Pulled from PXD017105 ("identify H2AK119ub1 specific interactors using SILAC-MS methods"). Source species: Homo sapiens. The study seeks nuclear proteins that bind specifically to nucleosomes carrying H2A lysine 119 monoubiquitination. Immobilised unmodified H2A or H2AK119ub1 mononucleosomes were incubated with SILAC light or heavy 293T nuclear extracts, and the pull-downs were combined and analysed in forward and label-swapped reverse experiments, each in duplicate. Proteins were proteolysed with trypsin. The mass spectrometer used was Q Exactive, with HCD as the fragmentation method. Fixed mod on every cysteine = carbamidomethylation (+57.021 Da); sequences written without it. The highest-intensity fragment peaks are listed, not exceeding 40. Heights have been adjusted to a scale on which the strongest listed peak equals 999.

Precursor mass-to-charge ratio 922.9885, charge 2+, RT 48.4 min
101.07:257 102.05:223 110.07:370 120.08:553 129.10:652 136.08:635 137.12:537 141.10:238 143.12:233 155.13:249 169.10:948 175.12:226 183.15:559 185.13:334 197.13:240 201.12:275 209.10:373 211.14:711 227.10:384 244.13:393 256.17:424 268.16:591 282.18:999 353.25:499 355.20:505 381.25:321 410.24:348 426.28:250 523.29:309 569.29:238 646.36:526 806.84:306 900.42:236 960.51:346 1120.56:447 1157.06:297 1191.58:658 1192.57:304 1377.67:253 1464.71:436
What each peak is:
ion	m/z
b3	282.18
internal-PA	169.10
b2	211.14
y12	1191.58
immonium Y	136.08
internal-PAV	268.16
a2	183.15
y1-H2O	137.12
y6	646.36
internal-PAVS	355.20
a4	353.25
y11	1120.56
y15	1464.71
y2	256.17
internal-SVG	244.13
y10	960.51
b4	381.25
internal-VT	201.12
y14	1377.67
y4	426.28
y1	155.13
internal-PA-CO	141.10
Assignment: LPAVSSVACGASVGYAVTK[Label:13C(6)15N(2)]
Estimated probability: 0.99
Error: +1.7 ppm
Explained intensity: 65%
Cleavages seen: 11 of 18
Species: Homo sapiens
Neutral mass: 1843.962 Da